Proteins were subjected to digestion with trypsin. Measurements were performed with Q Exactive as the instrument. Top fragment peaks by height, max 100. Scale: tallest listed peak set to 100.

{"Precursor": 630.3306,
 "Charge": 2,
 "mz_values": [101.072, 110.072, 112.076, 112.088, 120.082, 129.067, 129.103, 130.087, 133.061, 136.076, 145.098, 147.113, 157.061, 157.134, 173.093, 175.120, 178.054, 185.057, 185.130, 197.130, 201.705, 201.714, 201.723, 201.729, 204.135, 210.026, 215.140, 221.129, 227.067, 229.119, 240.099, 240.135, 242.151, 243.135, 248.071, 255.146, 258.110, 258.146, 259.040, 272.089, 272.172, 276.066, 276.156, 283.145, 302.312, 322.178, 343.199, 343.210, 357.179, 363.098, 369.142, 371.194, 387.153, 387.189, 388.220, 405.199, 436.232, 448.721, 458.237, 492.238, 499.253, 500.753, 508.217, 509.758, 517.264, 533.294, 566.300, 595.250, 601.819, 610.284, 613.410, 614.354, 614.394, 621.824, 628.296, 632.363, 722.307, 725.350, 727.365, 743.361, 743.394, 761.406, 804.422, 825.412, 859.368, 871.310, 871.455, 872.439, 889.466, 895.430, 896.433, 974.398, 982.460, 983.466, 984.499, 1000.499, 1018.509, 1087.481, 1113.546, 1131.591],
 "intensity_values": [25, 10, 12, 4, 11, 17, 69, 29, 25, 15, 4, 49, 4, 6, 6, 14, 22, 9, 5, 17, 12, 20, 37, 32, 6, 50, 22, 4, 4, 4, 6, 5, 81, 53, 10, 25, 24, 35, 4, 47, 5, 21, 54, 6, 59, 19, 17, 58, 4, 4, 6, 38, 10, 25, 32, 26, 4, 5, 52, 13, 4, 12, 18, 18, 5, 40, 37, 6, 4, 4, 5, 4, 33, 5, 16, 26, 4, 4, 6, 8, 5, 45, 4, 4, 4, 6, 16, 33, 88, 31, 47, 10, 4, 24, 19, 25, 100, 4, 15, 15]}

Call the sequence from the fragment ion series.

The precursor has m/z 630.3306 and charge 2+, which gives a neutral mass of 1258.647 Da.

Starting from water plus a proton (19.018), the y series reads from the C-terminus:
y1 147.113: +128.095 = K
y2 276.156: +129.043 = E
y3 405.199: +129.043 = E
y4 533.294: +128.095 = K
y5 632.363: +99.069 = V
y6 761.406: +129.043 = E
y7 889.466: +128.060 = Q
y8 1018.509: +129.043 = E
y9 1131.591: +113.082 = L/I
From: last y ion; to: whole peptide (MH+); difference: 128.06 = a gap that fits Q, or A + G (order open)

b ions, from the N-terminus, starting at a proton (1.007):
b? 129.067: +128.060 = a gap that fits Q, or A + G (order open)
b? 242.151: +113.084 = L/I
b? 371.194: +129.043 = E
b? 499.253: +128.059 = Q
b? 628.296: +129.043 = E
b? 727.365: +99.069 = V
b? 984.499: +257.134 = a gap that fits A + W, or E + K, or R + T (order open)
b? 1113.546: +129.047 = E
From the final b ion to the whole peptide (MH+ minus water): 128.10 = K

From these steps alone: <128.060>LEQEVKEEK. Any L could be I.

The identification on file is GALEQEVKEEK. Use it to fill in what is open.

GA weighs 128.059, for the gap of 128.060.
The peptide's calculated mass is 1258.640 Da.

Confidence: near certain
What each peak is: y8 at 1018.509, y7 at 889.466, b3 at 242.151, y1-H2O at 129.103, y2 at 276.156, internal LE at 243.135, y1 at 147.113, y6 at 761.406, y4 at 533.294, b4 at 371.194, y9++ at 566.300, y2-H2O at 258.146, y7-NH3 at 872.439, y1-NH3 at 130.087, y5 at 632.363, y3 at 405.199, y3-H2O at 387.189, a2 at 101.072, y8-H2O at 1000.499, internal EQ at 258.110, internal LE-CO at 215.140, b9 at 984.499, y8++ at 509.758, a4 at 343.199, b2 at 129.067, b6 at 628.296, y7-H2O at 871.455, b10 at 1113.546, y9 at 1131.591, y8-H2O++ at 500.753, internal EQE at 387.153, internal EQE-H2O at 369.142, b7 at 727.365, internal EQ-H2O at 240.099, internal AL-CO at 157.134, y6-H2O at 743.394, internal AL at 185.130, b5 at 499.253, y10++ at 601.819, internal QEV at 357.179, b6-H2O at 610.284, internal EV at 229.119, y7-H2O++ at 436.232, y5-H2O at 614.354